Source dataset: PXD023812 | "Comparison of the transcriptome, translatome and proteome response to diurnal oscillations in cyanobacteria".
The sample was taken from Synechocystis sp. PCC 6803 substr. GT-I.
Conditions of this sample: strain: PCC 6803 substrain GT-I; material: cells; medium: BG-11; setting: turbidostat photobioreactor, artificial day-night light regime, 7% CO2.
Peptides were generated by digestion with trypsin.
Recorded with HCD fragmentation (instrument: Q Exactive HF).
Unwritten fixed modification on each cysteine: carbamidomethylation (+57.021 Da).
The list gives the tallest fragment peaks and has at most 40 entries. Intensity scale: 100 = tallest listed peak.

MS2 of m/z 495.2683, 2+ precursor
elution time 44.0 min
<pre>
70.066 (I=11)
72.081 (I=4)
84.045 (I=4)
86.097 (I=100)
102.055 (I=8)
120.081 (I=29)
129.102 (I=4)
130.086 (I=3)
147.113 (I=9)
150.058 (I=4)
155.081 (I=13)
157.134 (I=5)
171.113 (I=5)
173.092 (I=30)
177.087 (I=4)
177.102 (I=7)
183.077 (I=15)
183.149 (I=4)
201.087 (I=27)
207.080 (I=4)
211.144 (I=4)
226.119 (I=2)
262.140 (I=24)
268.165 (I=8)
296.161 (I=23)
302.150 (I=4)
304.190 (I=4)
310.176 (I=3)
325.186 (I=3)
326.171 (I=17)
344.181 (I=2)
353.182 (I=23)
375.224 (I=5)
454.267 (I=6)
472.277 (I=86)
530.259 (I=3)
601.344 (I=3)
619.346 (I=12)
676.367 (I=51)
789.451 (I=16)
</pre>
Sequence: EALGFPLDK 0.99
Molecular formula: C46H72N10O14
Theoretical neutral mass: 988.5229 Da
Mass error: -0.9 ppm
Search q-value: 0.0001
Protein: Glycine--tRNA ligase alpha subunit (glyQ, Q55716)
Precursor neutral mass: 988.522 Da
Stretches of unproven order: E1-A2
Ions assigned: imm P = 70.066 | imm E-H2O = 84.045 | imm L/I = 86.097 | a1 = 102.055 | imm F = 120.081 | y1-H2O = 129.102 | y1-NH3 = 130.086 | y1 = 147.113 | int LG = 171.113 | a2 = 173.092 | b2-H2O = 183.077 | int PL-CO = 183.149 | b2 = 201.087 | int PL = 211.144 | y2 = 262.140 | b3-H2O = 296.161 | int GFP = 302.150 | y5^2 = 310.176 | int PLD = 326.171 | b4-H2O = 353.182 | y3 = 375.224 | y4-H2O = 454.267 | y4 = 472.277 | y5 = 619.346 | y6 = 676.367 | y7 = 789.451